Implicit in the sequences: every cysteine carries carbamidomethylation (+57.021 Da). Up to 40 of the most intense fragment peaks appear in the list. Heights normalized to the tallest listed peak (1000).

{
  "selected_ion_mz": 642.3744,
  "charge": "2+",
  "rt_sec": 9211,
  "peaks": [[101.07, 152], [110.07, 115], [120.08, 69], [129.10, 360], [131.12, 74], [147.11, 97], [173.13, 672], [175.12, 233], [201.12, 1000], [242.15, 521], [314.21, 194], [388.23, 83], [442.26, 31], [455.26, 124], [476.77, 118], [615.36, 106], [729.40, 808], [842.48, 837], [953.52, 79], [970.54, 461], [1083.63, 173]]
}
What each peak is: y(1) +R (175.12); y(3) +NV (388.23); y(5) +NL (615.36); y(6) +N (729.40); y(7) +I (842.48); y(8) +Q (970.54); y(9) +L (1083.63); b(2) +SL (201.12); b(3) +L (314.21); b(4) +Q (442.26); y(8)-NH3 (953.52); a(2) (173.13); int LQ (242.15); imm Q (101.07)
Suggested sequence: SLLQINNLNVR, 99%
Molecular formula: C55H98N18O17
Precursor error: -1.2 ppm
Matched intensity: 85%
Bonds covered: 7 of 10
Source protein: ABC-type dipeptide transporter (dppD, Q88PH1)
Protein positions: 2-12
Protein's organism: Pseudomonas putida
Precursor neutral mass: 1282.734 Da
Stretches of unproven order: S1-L2, N7-L8, N9-V10

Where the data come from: Material from Pseudomonas putida KT2440 was analysed. Experimental condition: strain: PaW85 (KT2440 isogenic); material: whole cells; genotype: truA deletion; medium: M9 glucose + casamino acids; time: mid-log phase. Enzyme: trypsin. Note that the instrument was LTQ Orbitrap XL.